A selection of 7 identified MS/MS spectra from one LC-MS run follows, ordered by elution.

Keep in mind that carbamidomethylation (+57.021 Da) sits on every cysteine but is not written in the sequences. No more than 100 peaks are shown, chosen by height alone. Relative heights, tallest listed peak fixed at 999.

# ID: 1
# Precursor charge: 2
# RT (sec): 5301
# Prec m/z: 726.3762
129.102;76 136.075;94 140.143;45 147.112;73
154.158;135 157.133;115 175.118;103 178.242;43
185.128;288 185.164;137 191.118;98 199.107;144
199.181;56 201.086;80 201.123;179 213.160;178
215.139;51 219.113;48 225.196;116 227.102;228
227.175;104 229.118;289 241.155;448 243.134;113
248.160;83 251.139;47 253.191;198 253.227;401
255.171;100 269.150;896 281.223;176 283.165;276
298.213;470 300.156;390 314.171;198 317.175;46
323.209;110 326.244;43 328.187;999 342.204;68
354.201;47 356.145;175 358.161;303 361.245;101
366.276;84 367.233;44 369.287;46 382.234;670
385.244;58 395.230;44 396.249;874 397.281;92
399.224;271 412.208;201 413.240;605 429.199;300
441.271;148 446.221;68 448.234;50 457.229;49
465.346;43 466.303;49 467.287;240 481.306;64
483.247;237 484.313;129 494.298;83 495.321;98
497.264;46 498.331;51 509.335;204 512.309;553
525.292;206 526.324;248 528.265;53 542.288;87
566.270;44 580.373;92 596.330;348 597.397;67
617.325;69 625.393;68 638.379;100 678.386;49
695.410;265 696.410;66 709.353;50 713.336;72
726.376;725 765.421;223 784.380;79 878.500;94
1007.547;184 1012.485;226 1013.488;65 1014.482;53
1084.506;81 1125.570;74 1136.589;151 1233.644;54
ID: FAPEEISSMVLTK
Assignment confidence: 90%
Runners-up: none
Chemical formula: C65H106N14O21S
Calculated monoisotopic mass: 1450.7378 Da
Residues whose order the peaks leave open: F1-A2, S8-V10
Peak identities: y1+ 147.11, y2+ 248.16, y3+ 361.25, y6+ 678.39, y7+ 765.42, y8+ 878.50, y9+ 1007.55, y10+ 1136.59, y11+ 1233.64, y11++ 617.33, b2+ 219.11, y1-H2O+ 129.10, a2+ 191.12, precursor++ 726.38

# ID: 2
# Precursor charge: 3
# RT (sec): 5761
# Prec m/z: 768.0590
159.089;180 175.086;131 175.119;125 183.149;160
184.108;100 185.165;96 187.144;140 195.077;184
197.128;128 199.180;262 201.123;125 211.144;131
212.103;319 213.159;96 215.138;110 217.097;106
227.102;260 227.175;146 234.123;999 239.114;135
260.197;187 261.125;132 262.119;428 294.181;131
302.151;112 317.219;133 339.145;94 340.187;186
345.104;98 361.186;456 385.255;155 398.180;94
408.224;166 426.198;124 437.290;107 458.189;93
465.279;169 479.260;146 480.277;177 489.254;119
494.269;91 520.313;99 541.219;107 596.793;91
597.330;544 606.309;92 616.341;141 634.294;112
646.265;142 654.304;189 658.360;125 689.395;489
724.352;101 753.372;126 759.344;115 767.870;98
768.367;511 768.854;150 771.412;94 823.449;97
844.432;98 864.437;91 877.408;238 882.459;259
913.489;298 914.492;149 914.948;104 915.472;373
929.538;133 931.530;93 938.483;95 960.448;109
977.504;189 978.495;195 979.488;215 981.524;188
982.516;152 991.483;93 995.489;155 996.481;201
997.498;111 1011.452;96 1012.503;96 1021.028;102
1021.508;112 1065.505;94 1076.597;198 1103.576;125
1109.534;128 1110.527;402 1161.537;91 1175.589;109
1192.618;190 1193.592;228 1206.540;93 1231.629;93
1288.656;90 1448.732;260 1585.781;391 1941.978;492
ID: NFVLTAAHCIEDKNPLANFK
Assignment confidence: 99%
Runners-up: none
Chemical formula: C103H160N28O30S
Calculated monoisotopic mass: 2301.1576 Da
Residues whose order the peaks leave open: N1-F2, C9-I10, E11-D12, K13-N14, P15-L16, F19-K20
Peak identities: y2+ 294.18, y3+ 408.22, y4+ 479.26, y6+ 689.40, y8+ 931.53, y10+ 1175.59, y12+ 1448.73, y13+ 1585.78, y15++ 864.44, y16++ 914.95, y17+ 1941.98, y18++ 1021.03, b2+ 262.12, b3+ 361.19, y18-NH3++ 1012.50, b9-H2O+ 996.48, b10-H2O+ 1109.53, b10-NH3+ 1110.53, a2+ 234.12

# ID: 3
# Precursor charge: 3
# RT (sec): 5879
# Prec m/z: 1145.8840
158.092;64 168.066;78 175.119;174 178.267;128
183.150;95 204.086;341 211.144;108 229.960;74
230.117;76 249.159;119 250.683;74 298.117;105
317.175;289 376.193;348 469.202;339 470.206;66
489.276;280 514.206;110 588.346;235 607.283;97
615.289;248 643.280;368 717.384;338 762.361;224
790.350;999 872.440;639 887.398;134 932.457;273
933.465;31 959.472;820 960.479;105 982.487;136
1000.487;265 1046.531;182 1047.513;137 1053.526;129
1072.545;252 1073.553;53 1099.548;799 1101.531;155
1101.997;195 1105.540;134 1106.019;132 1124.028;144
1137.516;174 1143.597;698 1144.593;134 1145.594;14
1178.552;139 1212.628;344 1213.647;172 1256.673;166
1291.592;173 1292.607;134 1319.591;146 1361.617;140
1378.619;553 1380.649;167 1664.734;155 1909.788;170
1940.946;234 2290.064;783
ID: LYNDHFPLVIWQTGSGTQSNMNTNEVISNR
Assignment confidence: 99%
Runners-up: none
Chemical formula: C149H227N43O49S
Calculated monoisotopic mass: 3434.6314 Da
Residues whose order the peaks leave open: L1-H5, W11-S15, G16-Q18, N20-M21, T23-N24, S28-N29
Peak identities: y1+ 175.12, y3+ 376.19, y4+ 489.28, y5+ 588.35, y6+ 717.38, y8+ 932.46, y9+ 1046.53, y11+ 1291.59, y12+ 1378.62, y15+ 1664.73, b5+ 643.28, b6+ 790.35, b7+ 887.40, b8+ 1000.49, b9+ 1099.55, b10+ 1212.63, y1-NH3+ 158.09, y12-NH3+ 1361.62, b8-H2O+ 982.49, a2+ 249.16, a5+ 615.29, internal PL-CO 183.15, internal PL 211.14, y8+ 13C 933.47

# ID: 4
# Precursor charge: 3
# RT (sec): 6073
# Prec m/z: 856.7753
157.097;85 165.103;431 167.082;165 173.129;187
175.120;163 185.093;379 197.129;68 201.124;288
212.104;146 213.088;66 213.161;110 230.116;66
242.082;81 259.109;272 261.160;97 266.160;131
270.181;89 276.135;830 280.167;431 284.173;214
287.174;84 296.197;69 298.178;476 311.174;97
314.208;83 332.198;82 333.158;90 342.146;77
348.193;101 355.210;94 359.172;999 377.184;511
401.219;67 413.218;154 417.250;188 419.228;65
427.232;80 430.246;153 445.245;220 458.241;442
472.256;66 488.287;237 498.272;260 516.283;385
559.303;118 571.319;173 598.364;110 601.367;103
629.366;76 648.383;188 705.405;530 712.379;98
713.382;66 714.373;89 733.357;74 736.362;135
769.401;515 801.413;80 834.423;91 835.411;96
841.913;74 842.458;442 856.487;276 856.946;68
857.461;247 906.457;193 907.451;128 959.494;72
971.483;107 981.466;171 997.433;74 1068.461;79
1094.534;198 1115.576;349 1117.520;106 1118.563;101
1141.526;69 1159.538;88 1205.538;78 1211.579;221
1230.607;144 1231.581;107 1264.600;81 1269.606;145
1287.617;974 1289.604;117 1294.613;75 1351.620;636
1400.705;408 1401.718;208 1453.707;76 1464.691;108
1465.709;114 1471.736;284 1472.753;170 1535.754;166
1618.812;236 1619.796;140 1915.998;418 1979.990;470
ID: FQTVIPSIFAIGDCIHGPM[+15.9949]LAHK
Assignment confidence: 99%
Runners-up: none
Chemical formula: C117H182N30O31S2
Calculated monoisotopic mass: 2567.3029 Da
Residues whose order the peaks leave open: F1-Q2, V4-I5, P6-I8, A10-I11, D13-I15, P18-L20, H22-K23
Peak identities: y2+ 284.17, y3+ 355.21, y6+ 712.38, y7+ 769.40, y8+ 906.46, y11+ 1294.61, y12+ 1351.62, y14+ 1535.75, y15++ 841.91, y18+ 1979.99, b2+ 276.14, b3+ 377.18, y2-H2O+ 266.16, y6-CH4SO+ 648.38, y7-CH4SO+ 705.41, y10-CH4SO+ 1115.58, y11-CH4SO+ 1230.61, y15-CH4SO+ 1618.81, y18-CH4SO+ 1916.00, b2-NH3+ 259.11, b3-H2O+ 359.17, b4-H2O+ 458.24, b5-H2O+ 571.32, internal IPS-H2O 280.17, internal TVI-H2O 296.20, internal IPS 298.18, internal TVI 314.21, internal IFA 332.20, internal SIF 348.19, internal SIFA 419.23, internal PSIF 445.25, internal PSIFA 516.28, internal PSIFAI 629.37, y6+ 13C 713.38

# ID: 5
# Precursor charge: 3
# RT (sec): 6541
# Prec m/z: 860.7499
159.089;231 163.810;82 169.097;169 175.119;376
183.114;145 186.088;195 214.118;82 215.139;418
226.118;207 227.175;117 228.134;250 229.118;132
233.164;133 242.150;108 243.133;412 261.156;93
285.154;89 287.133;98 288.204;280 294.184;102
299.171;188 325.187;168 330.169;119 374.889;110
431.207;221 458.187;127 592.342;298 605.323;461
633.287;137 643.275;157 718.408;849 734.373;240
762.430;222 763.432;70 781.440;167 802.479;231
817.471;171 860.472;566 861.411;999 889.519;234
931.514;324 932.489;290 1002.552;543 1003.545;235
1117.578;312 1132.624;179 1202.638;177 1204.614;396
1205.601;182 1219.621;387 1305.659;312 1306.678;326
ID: LNDDMVCSVAGITSDANVLTSELR
Assignment confidence: 99%
Runners-up: none
Chemical formula: C105H178N30O41S2
Calculated monoisotopic mass: 2579.2207 Da
Residues whose order the peaks leave open: L1-N2, M5-I12, T20-E22
Peak identities: y1+ 175.12, y2+ 288.20, y5+ 605.32, y6+ 718.41, y7+ 817.47, y8+ 931.51, y9+ 1002.55, y10+ 1117.58, y11+ 1204.61, y12+ 1305.66, b2+ 228.13, b4+ 458.19, internal AGI 242.15, internal ANV 285.15

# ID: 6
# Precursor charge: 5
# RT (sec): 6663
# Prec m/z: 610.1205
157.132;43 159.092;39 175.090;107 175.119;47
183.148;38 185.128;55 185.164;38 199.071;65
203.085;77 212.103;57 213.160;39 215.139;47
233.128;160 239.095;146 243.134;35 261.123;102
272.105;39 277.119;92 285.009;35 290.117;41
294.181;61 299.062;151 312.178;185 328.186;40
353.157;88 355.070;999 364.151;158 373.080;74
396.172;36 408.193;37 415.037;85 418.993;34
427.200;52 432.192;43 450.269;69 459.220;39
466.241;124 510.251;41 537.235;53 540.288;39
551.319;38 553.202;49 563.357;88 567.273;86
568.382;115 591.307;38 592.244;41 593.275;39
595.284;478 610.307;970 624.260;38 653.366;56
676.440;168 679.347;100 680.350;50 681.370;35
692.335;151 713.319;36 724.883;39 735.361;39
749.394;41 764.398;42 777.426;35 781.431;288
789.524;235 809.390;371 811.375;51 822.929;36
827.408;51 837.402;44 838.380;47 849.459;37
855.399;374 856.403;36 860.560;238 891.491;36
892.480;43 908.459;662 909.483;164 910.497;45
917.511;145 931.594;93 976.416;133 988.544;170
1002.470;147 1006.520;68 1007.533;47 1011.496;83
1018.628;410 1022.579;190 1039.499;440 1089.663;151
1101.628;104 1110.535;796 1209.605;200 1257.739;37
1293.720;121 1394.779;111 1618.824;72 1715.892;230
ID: RGDTHIEVMAVLNDTTGTLLQGALLDHR
Assignment confidence: 99%
Runners-up: none
Chemical formula: C129H216N40O43S
Calculated monoisotopic mass: 3045.5666 Da
Residues whose order the peaks leave open: R1-E7, L12-T15, G17-L19, G22-A23
Peak identities: y1+ 175.12, y2+ 312.18, y3+ 427.20, y4+ 540.29, y5+ 653.37, y7+ 781.43, y8+ 909.48, y9+ 1022.58, y12+ 1293.72, y13+ 1394.78, b7+ 809.39, b8+ 908.46, b9+ 1039.50, b10+ 1110.54, b11+ 1209.61, y7-NH3+ 764.40

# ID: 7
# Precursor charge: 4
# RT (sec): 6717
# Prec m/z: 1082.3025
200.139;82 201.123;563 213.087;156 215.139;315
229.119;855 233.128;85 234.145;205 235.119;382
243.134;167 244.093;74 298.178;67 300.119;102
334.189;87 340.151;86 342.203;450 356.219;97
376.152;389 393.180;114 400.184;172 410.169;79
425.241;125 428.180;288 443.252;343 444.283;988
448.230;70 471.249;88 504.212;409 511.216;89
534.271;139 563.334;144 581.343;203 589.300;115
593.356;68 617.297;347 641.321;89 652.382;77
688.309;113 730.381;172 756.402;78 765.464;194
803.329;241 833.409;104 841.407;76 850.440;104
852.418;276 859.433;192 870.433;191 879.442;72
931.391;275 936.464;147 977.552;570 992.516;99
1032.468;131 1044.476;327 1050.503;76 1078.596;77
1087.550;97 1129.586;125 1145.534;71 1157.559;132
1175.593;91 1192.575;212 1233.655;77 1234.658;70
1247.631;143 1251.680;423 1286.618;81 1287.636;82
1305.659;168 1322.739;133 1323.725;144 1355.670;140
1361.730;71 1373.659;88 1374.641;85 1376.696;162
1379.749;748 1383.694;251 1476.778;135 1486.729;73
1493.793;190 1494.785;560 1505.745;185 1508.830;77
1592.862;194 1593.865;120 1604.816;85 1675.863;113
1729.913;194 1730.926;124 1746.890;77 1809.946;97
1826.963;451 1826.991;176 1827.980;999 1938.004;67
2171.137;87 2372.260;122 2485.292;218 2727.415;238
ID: DLLTPDSGAPYDQLIEIDLSTLEPHVNGPFTPDLAHPISK
Assignment confidence: 90%
Runners-up: none
Chemical formula: C195H301N47O64
Calculated monoisotopic mass: 4325.1743 Da
Residues whose order the peaks leave open: D1-L2, P5-A9, P10-L14, E16-I17, D18-E23, P29-F30, P32-D33, P37-I38, S39-K40
Peak identities: y2+ 234.15, y4+ 444.28, y5+ 581.34, y6+ 652.38, y7+ 765.46, y9+ 977.55, y10+ 1078.60, y12+ 1322.74, y13+ 1379.75, y14+ 1493.79, y15+ 1592.86, y16+ 1729.91, y17+ 1826.96, y23+ 2485.29, y25+ 2727.42, b2+ 229.12, b3+ 342.20, b4+ 443.25, b9+ 870.43, b14+ 1486.73, y5-H2O+ 563.33, y13-H2O+ 1361.73, y14-NH3+ 1476.78, y17-NH3+ 1809.95, y18-H2O+ 1938.00, y25-NH3++ 1355.67, b4-H2O+ 425.24, b9-H2O+ 852.42, a2+ 201.12, internal PD 213.09, internal LT 215.14, internal PH 235.12, internal IE 243.13, internal DQ 244.09, internal PIS 298.18, internal PDS 300.12, internal PHV 334.19, internal LIE 356.22, internal PYD 376.15, internal PDSGA 428.18, internal PHVN 448.23, internal IEID 471.25, internal PYDQ 504.21, internal PDLAH 534.27, internal PYDQL 617.30, internal PYDQLI 730.38, y15+ 13C 1593.87, y16+ 13C 1730.93

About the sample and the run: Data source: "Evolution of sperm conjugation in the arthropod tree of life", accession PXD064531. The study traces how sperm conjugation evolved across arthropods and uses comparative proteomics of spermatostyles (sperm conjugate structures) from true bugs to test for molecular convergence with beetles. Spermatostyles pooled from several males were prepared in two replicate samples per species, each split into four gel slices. Sample details: organism: Cuerna striata; material: spermatostyles (pooled from several males); extract: SDS-PAGE gel slice, in-gel tryptic digest; fraction: gel slice 2. The proteins were cleaved with trypsin. Instrument of acquisition: Orbitrap Fusion Lumos.